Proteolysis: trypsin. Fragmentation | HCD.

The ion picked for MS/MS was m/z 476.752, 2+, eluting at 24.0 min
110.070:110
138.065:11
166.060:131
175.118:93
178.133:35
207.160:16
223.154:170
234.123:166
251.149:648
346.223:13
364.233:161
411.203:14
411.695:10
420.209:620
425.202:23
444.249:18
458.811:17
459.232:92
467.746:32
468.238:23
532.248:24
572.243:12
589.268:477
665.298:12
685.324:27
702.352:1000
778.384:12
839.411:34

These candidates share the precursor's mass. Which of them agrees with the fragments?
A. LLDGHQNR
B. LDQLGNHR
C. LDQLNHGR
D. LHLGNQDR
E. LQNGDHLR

LHLGNQDR (D).

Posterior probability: 99%
Fragment ions: 110.070: immonium H, 175.118: y1, 223.154: a2, 251.149: b2, 346.223: b3-H2O, 364.233: b3, 411.203: y7-H2O++, 411.695: y7-NH3++, 420.209: y7++, 467.746: prec-H2O++, 468.238: prec-NH3++, 532.248: y4, 572.243: y5-NH3, 589.268: y5, 685.324: y6-NH3, 702.352: y6, 778.384: b7, 839.411: y7